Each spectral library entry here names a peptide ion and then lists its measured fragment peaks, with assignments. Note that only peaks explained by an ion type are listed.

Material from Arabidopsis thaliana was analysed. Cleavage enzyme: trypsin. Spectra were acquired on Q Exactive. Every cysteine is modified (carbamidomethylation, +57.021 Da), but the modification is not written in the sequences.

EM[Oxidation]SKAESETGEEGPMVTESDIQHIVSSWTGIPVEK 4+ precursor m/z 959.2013
472.283 491 y_4
524.722 34 b_10-H2O++
545.242 30 b_5-H2O
598.246 36 b_11++
642.385 78 y_6
674.284 84 b_6-H2O
691.277 48 b_13++
692.292 65 b_6
726.905 34 y_13++
739.808 41 b_14++
743.430 76 y_7
779.335 32 b_7
796.327 27 b_15-H2O++
818.419 127 y_22+++
847.470 37 y_15++
890.357 83 b_8-H2O
908.378 66 b_8
929.521 53 y_8
948.502 129 y_17++
1009.412 59 b_9
1013.023 199 y_18++
1016.549 65 y_9
1048.434 98 b_10-H2O
1054.542 67 y_19-H2O++
1063.546 999 y_19++
1103.578 298 y_10
1113.081 542 y_20++
1178.598 187 y_21++
1195.486 138 b_11
1202.646 392 y_11
1227.124 662 y_22++
1255.635 580 y_23++
1306.522 94 b_12-H2O
1311.149 90 y_24-H2O++
1315.733 195 y_12
1320.162 210 y_24++
1324.526 205 b_12
1363.540 174 b_13-H2O
1381.549 289 b_13
1413.194 85 y_26++
1452.784 242 y_13
1580.848 111 y_14
How sure: 99%